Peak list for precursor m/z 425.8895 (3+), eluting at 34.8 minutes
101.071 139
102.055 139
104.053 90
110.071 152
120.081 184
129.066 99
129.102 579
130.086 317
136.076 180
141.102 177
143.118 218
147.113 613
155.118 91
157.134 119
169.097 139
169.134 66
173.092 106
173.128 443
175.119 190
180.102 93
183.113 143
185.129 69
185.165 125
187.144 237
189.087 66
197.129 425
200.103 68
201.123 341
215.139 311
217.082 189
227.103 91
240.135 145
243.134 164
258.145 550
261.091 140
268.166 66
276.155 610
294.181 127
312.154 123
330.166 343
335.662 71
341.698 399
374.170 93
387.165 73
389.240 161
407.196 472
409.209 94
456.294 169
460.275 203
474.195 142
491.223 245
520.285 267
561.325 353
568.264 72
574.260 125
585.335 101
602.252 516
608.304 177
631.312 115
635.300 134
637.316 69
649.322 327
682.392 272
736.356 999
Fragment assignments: 101.071 (imm(Q)), 102.055 (imm(E)), 129.102 (y1-H2O), 130.086 (y1-NH3), 147.113 (y1), 258.145 (y2-H2O), 276.155 (y2), 387.165 (b3), 389.240 (y3), 460.275 (y4), 474.195 (b4), 561.325 (y5), 574.260 (a5), 602.252 (b5)
Candidate: DRDSQITAIEK
Probability: 99%
Modifications: none
Formula: C52H90N16O21
Monoisotopic mass: 1274.6466 Da
Intensity explained: 32%
Cleavages seen: 8 of 10
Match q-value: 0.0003
Stretches of unproven order: D1-D3

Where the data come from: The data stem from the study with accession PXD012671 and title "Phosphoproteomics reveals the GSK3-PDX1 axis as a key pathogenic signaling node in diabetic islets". Species in the dataset: Homo sapiens and Mus musculus. Sample details: material: pancreatic islets. Proteolysis was carried out with trypsin. Run on Q Exactive, fragmented with HCD.